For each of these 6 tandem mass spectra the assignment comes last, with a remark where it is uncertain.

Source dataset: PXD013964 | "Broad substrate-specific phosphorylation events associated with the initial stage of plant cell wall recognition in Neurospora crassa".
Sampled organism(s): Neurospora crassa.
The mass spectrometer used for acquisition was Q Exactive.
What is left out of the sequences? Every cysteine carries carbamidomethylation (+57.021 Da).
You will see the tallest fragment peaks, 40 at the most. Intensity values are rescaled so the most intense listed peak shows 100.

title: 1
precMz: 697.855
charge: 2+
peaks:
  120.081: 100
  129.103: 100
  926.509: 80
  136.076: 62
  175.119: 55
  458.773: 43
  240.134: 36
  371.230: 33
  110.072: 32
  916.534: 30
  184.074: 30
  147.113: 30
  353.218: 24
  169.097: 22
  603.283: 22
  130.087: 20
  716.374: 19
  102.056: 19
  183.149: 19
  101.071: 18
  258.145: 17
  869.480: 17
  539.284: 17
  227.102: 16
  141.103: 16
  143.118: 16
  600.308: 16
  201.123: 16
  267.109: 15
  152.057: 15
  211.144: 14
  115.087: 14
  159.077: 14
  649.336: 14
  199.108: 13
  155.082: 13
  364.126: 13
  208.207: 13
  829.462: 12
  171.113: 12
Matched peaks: 175.119 (y1); 258.145 (b2); 371.230 (b3); 603.283 (y7-H3PO4); 716.374 (y8-H3PO4); 829.462 (y9-H3PO4); 926.509 (y10-H3PO4); 240.134 (b2-H2O); 353.218 (b3-H2O); 102.056 (immonium E)
Candidates:
  KEIPLLGSSAGS(+79.97)R (35%)
  KEIPLLGS(+79.97)SAGSR (35%)
  KEIPLLGSS(+79.97)AGSR (25%)

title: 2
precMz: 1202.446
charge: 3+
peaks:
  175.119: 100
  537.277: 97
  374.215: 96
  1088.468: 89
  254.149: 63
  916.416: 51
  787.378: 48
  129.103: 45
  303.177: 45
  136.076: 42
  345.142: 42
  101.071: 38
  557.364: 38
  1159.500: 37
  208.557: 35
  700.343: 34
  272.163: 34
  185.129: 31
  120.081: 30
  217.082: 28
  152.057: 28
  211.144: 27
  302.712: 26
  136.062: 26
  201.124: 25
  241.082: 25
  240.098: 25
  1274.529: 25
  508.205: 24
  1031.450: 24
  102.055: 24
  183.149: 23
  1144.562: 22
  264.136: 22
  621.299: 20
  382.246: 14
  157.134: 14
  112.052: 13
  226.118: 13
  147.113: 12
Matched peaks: none
Candidates: unknown

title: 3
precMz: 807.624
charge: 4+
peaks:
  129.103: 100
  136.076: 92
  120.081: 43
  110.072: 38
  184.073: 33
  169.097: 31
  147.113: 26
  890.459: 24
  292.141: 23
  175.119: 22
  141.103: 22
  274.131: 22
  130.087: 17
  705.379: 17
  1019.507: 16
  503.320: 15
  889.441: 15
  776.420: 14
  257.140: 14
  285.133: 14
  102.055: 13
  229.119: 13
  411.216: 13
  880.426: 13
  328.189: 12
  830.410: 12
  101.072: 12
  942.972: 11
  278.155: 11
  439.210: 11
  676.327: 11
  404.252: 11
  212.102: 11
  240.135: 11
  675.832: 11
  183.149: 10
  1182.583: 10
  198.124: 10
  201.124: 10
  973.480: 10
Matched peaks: none
Candidates: none found

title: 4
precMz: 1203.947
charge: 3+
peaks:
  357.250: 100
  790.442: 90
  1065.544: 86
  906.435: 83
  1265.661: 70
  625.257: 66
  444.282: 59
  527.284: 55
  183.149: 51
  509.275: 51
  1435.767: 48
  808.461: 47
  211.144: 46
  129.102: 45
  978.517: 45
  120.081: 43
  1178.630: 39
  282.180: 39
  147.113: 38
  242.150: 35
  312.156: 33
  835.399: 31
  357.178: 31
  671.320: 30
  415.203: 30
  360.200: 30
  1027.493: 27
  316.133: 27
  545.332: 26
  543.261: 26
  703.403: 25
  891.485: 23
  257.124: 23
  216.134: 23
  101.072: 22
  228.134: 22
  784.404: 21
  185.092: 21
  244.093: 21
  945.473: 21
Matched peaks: none
Candidates: unidentified

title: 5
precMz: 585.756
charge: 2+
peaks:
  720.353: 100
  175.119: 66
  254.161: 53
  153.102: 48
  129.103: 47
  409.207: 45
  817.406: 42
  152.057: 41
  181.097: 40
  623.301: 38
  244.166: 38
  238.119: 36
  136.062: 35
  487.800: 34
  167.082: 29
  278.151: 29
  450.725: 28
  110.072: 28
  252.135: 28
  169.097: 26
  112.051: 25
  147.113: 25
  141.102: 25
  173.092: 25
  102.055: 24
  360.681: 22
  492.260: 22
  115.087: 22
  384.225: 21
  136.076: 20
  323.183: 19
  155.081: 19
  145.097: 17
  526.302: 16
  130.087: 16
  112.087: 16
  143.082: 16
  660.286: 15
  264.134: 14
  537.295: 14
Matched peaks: 175.119 (y1); 492.260 (y4); 623.301 (y5); 720.353 (y6); 360.681 (y6^2); 817.406 (y7); 409.207 (y7^2); 173.092 (b2); 450.725 (y8-H3PO4^2); 155.081 (b2-H2O); 145.097 (a2); 112.087 (immonium R-NH3)
Candidates:
  ATT(+79.97)PPMVMSR (98%)
PTMs: phosphorylation on T3
Matched intensity: 36%
Order not fixed by the main ion series: A1-T2, V7-S9

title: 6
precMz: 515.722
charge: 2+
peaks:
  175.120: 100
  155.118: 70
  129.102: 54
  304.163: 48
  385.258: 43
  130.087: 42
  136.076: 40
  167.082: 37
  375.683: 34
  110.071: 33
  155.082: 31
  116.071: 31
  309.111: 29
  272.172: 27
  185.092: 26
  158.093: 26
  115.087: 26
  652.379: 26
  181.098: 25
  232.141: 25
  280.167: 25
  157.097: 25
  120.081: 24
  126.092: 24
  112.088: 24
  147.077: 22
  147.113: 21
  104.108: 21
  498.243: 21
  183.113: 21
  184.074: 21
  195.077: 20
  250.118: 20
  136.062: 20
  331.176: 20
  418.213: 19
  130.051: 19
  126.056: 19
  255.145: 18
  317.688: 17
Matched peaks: 175.120 (y1); 385.258 (y3); 375.683 (y6^2); 158.093 (y1-NH3); 652.379 (y6-H3PO4); 183.113 (b2-H3PO4); 280.167 (b3-H3PO4); 112.088 (immonium R-NH3)
Candidates:
  S(+79.97)LPST(+79.97)PLR (50%)
  S(+79.97)LPS(+79.97)TPLR (45%)